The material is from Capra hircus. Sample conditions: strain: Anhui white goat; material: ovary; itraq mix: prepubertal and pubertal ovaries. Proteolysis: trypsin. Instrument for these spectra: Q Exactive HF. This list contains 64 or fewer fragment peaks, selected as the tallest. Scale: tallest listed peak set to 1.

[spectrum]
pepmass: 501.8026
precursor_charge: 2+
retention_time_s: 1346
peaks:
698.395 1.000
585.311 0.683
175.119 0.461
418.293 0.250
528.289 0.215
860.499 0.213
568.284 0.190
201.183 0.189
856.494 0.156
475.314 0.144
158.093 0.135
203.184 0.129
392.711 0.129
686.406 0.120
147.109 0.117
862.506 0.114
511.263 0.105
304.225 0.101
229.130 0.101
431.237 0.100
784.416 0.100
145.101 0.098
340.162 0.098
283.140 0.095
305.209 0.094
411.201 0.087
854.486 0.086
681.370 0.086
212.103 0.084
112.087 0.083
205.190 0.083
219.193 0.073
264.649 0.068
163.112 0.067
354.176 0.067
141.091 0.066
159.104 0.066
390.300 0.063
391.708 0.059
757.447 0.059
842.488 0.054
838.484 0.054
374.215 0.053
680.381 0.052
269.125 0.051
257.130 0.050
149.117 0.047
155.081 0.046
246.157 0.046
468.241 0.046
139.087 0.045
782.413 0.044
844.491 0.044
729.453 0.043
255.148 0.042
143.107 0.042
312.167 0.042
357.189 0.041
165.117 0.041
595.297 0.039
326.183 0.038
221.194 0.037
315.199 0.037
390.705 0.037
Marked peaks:
585.31: y7
175.12: y1
418.29: b1
528.29: y6
568.28: y7-NH3
475.31: b2
158.09: y1-NH3
511.26: y6-NH3
229.13: y2-NH3
431.24: y5
283.14: int(PGGA)
212.10: int(GPG)
112.09: R-NH3 immonium
264.65: y6^2
354.18: int(PGGAA)
390.30: a1
757.45: b6
374.22: y4
269.13: int(GPGG)
246.16: y2
729.45: a6
357.19: y4-NH3
Best hit: [iTRAQ8plex]-LGPGGAAR
Confidence: confident
PTMs: an iTRAQ 8-plex tag on the N-terminus
Molecular formula: C36[13C]7H75N14[15N]O12
Explained intensity: 43%
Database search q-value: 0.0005
Organism: Capra hircus
Measured neutral mass: 1001.591 Da
Residues whose order the peaks leave open: G5-A6